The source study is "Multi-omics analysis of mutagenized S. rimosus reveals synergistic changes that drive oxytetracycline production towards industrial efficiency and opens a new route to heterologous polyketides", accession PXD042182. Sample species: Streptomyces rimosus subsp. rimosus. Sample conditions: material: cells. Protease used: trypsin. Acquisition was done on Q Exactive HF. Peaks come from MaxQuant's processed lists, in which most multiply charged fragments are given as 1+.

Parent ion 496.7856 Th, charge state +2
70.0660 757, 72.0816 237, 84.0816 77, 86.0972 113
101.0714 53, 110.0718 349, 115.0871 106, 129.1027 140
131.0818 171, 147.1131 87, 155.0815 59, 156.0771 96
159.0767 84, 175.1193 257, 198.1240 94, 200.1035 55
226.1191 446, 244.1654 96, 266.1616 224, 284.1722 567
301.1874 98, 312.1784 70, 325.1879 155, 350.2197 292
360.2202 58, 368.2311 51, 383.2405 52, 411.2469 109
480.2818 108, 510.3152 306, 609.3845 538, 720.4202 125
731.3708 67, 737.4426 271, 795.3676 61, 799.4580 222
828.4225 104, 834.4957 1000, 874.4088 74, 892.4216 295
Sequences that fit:
* SAPQVVVHR	99%
Modifications: none | Molecular formula: C43H73N15O12 | Intensity explained: 62% | Taxon: Streptomyces rimosus | Precursor neutral mass: 991.557 Da
Peak labels: 175.1193 y1, 312.1784 y2, 411.2469 y3, 510.3152 y4, 609.3845 y5, 737.4426 y6, 834.4957 y7, 159.0767 b2, 720.4202 y6-NH3, 131.0818 a2, 198.1240 int(PQ-CO), 226.1191 int(PQ), 325.1879 int(PQV), 70.0660 imm P, 72.0816 imm V, 101.0714 imm Q, 110.0718 imm H